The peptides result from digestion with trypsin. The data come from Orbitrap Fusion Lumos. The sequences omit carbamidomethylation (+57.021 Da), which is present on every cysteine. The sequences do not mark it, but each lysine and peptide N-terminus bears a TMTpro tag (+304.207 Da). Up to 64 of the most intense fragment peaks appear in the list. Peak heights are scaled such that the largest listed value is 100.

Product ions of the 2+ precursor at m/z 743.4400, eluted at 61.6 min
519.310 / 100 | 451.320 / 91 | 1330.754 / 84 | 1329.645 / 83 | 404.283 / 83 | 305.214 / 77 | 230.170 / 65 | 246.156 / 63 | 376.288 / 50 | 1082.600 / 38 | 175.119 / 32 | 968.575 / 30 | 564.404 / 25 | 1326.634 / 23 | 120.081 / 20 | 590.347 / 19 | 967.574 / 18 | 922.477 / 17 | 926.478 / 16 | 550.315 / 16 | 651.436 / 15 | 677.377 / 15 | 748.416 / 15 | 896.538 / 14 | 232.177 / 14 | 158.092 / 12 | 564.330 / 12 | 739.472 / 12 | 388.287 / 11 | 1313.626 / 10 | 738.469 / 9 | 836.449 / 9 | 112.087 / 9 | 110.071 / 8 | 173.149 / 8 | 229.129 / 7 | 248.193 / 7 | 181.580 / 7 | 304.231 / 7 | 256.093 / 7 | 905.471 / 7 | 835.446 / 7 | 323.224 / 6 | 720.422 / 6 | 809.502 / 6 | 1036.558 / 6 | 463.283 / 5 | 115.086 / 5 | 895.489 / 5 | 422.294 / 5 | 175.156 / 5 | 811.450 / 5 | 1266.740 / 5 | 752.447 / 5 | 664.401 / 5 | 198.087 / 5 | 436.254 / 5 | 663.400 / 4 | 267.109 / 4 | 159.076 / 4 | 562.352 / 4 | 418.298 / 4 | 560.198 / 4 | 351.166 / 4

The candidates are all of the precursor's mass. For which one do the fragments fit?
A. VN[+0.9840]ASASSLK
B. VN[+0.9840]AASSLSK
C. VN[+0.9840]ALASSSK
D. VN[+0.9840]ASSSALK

A

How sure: 99%
Peak identities: 159.076: int AS, 305.214: cleaved tag, 376.288: a1, 404.283: b1, 451.320: y1, 519.310: b2, 562.352: a3, 564.404: y2, 590.347: b3, 651.436: y3, 677.377: b4, 720.422: a5, 738.469: y4, 748.416: b5, 809.502: y5, 835.446: b6, 896.538: y6, 922.477: b7, 967.574: y7, 1082.600: y8